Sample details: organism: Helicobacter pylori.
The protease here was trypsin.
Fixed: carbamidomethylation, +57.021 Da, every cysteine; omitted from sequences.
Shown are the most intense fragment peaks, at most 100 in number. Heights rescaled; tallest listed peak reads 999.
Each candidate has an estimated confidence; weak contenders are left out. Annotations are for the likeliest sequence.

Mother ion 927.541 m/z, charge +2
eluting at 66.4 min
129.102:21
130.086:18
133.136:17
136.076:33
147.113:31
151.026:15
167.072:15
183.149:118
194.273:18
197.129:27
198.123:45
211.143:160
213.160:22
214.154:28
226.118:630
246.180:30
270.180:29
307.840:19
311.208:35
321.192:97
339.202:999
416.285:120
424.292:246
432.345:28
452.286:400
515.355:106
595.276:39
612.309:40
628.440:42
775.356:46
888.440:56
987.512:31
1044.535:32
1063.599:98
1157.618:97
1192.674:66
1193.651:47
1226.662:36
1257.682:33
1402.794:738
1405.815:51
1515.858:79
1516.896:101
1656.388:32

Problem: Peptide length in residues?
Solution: 17 amino acid residues.

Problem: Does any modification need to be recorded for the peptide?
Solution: Modifications to report: none.

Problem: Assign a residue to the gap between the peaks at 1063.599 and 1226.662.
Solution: That is a gap of 163.063, so it matches tyrosine (Y) (residue mass 163.063).

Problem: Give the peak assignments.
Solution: y1-18 129.102, y1-17 130.086, imm(Y) 136.076, y1 147.113, a2 183.149, int. PQ-28 198.123, b2 211.143, int. IV 213.160, int. PQ 226.118, y2 246.180, int. IVG 270.180, a3 311.208, b3-18 321.192, b3 339.202, y4 416.285, a4 424.292, b4 452.286, y5 515.355, y6 628.440, b10 1063.599, y11 1192.674, b11 1226.662, y13 1402.794, y14 1515.858

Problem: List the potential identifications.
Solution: IPQIPIESNAYIVGLVK
Est. probability: 99%

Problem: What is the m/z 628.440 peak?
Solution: The signal at m/z 628.440 is annotated y6: the last 6 residues (IVGLVK), charge 1+.